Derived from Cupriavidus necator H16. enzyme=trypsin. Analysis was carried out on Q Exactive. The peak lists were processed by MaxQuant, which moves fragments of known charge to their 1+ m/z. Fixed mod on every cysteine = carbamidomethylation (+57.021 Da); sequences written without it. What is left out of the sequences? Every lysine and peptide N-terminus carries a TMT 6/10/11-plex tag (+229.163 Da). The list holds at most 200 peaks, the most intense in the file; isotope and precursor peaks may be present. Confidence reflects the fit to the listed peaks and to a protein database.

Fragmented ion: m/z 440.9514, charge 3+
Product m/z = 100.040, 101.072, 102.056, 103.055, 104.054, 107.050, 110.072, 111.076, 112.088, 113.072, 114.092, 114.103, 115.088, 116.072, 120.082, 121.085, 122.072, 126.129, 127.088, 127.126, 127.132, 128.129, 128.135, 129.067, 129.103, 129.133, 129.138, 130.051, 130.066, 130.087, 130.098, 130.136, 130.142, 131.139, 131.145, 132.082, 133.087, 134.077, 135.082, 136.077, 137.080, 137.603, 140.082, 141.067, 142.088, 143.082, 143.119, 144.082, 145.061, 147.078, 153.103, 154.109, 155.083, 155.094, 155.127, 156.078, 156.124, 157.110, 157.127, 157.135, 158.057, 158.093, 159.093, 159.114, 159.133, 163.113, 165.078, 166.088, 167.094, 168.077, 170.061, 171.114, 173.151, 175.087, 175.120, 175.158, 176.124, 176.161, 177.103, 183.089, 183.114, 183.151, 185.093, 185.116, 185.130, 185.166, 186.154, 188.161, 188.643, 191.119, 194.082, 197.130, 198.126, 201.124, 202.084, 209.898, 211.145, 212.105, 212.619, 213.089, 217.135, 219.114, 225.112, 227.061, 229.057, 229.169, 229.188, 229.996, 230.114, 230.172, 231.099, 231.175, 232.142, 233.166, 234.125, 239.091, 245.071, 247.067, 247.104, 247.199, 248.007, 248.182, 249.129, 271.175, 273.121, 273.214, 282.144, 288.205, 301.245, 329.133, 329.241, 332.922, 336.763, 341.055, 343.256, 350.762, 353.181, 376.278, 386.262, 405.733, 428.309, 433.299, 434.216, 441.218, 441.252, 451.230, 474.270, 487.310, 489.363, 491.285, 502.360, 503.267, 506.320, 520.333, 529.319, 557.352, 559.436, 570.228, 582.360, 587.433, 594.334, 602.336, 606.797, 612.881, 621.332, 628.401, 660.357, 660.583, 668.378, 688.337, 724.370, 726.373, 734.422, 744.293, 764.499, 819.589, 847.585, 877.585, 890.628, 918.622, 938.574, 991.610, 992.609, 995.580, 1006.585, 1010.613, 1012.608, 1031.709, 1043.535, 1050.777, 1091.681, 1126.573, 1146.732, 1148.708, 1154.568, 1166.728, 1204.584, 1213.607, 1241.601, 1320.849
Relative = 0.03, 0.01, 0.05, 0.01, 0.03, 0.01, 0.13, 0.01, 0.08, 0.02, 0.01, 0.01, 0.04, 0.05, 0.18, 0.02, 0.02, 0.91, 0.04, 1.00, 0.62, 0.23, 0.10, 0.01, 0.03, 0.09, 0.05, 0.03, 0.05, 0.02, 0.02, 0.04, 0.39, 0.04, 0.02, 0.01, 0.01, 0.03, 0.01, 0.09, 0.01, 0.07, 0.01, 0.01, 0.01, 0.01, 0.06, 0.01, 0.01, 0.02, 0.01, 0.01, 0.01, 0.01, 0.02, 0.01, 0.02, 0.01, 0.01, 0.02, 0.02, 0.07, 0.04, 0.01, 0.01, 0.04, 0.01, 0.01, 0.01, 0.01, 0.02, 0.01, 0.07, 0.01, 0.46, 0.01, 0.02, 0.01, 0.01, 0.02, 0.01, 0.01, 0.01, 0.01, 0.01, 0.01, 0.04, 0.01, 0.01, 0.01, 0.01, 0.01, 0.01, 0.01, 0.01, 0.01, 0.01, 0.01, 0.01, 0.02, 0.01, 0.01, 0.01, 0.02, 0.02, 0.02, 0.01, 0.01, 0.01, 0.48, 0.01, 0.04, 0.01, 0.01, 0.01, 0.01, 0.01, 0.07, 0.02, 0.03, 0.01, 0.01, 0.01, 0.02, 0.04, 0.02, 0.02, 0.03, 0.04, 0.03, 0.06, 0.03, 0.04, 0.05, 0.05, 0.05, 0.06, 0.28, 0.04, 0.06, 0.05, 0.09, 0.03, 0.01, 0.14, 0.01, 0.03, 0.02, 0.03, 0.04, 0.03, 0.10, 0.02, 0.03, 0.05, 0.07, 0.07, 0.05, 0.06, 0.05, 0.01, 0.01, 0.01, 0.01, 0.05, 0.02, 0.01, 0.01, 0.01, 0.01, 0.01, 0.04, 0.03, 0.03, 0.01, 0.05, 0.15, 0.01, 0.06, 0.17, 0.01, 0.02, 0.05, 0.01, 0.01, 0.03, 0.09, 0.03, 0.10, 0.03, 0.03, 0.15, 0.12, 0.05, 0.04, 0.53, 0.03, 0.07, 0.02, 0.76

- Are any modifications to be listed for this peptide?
  No, none to report.

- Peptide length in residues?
  7 residues long.

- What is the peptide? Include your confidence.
  KLFAIDR, probability 0.99

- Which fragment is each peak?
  [(112.088, "Imm-R-NH3"), (120.082, "Imm-F"), (121.085, "Imm-F 13C"), (126.129, "tag reporter"), (127.126, "tag reporter"), (127.132, "tag reporter"), (128.129, "tag reporter"), (128.135, "tag reporter"), (129.133, "tag reporter"), (129.138, "tag reporter"), (130.136, "tag reporter"), (130.142, "tag reporter"), (131.139, "tag reporter"), (131.145, "tag reporter"), (157.110, "y1-H2O"), (158.093, "y1-NH3"), (175.120, "y1"), (176.124, "y1 13C"), (230.172, "cleaved tag"), (231.175, "cleaved tag 13C"), (273.121, "y2-NH3"), (350.762, "b2^2"), (474.270, "y4"), (559.436, "a1"), (587.433, "b1"), (621.332, "y5"), (734.422, "y6"), (819.589, "a3"), (847.585, "b3"), (890.628, "a4"), (918.622, "b4"), (1031.709, "b5"), (1146.732, "b6"), (1320.849, "precursor")]